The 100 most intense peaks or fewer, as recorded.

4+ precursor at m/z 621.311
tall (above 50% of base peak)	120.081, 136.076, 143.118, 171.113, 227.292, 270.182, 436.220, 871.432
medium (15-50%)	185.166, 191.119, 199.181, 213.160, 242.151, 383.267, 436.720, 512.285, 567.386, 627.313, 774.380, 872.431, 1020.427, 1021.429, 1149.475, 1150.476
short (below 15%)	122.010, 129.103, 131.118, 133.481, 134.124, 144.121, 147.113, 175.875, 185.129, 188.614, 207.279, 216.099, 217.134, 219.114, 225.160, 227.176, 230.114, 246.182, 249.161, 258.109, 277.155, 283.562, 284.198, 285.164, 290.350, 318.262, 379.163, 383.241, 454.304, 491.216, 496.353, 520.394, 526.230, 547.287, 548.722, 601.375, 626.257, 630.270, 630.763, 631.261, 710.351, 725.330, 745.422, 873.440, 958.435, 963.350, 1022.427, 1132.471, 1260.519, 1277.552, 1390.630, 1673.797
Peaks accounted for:
147.113: y1
246.182: y2
383.241: y3
512.285: y4
627.313: y5
774.380: y6
871.432: y7
436.220: y7^2
1020.427: y8
1149.475: y9
1390.630: y11
958.435: y15^2
171.113: b2
270.182: b3
383.267: b4
496.353: b5
567.386: b6
129.103: y1-H2O
1260.519: y10-NH3
630.270: y10-H2O^2
630.763: y10-NH3^2
143.118: a2
185.129: int. IA
185.166: int. LV-CO
191.119: int. AF-CO
199.181: int. LI-CO
213.160: int. LV
216.099: int. SQ
219.114: int. AF
227.176: int. LI
230.114: int. QQ[Deamidated]-CO
242.151: int. LQ
249.161: int. YL-CO
258.109: int. QQ[Deamidated]
277.155: int. YL
379.163: int. SQY
526.230: int. FSQY
626.257: int. PFDEH
725.330: int. PFDEHV
120.081: immonium F
136.076: immonium Y
144.121: a2 13C
436.720: y7^2 13C
631.261: y10-NH3^2 13C
872.431: y7 13C
873.440: y7 13C2
1021.429: y8 13C
1022.427: y8 13C2
1150.476: y9 13C
Possible peptides:
1. GLVLIAFSQYLQQ[Deamidated]C[Methylthio]PFDEHVK: 95%
Elemental formula: C114H172N26O32S2 | Calculated monoisotopic mass: 2481.2072 Da | Cleavages seen: 15 of 20 | Precursor neutral mass: 2481.215 Da

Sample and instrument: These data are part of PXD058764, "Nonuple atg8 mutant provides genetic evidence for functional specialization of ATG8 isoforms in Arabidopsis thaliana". Species of origin: Arabidopsis thaliana. Sample details: strain: Col-0; material: seedlings, 7-day-old; extract: streptavidin pull-down of biotinylated proteins, on-bead trypsin digest. Digestion protease: trypsin. Acquisition: HCD on Orbitrap Exploris 480.